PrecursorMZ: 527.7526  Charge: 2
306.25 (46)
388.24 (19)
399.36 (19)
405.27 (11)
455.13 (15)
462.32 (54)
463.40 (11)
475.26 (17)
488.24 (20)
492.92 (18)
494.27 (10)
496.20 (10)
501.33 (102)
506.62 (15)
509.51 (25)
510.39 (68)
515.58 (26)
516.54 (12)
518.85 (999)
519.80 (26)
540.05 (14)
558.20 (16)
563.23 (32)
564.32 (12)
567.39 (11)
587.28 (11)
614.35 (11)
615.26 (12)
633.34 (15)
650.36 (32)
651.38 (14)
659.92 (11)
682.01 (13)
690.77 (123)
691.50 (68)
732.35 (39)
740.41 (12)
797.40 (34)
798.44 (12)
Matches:
- QEFSTGVMR, probability 0.99
PTMs: none | Calculated mass: 1053.4913 Da | Intensity explained: 61% | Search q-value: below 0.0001 | Precursor neutral mass: 1053.491 Da | Order taken from the database: Q1-E2, F3-S4, G6-V7, M8-R9
Fragment ions:
m/z 306.25: y2
m/z 462.32: y4
m/z 463.40: y4 isotope
m/z 518.85: precursor-H2O(2+)
m/z 563.23: y5
m/z 564.32: y5 isotope
m/z 732.35: b7-NH3
m/z 797.40: y7
m/z 798.44: y7 isotope

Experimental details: Species sampled: Magallana gigas. Recorded for this sample: material: gill mitochondria; extract: phosphoprotein-enriched mitochondrial proteins. The enzyme used for digestion was trypsin. Expect fragment mass errors of up to 0.5 m/z.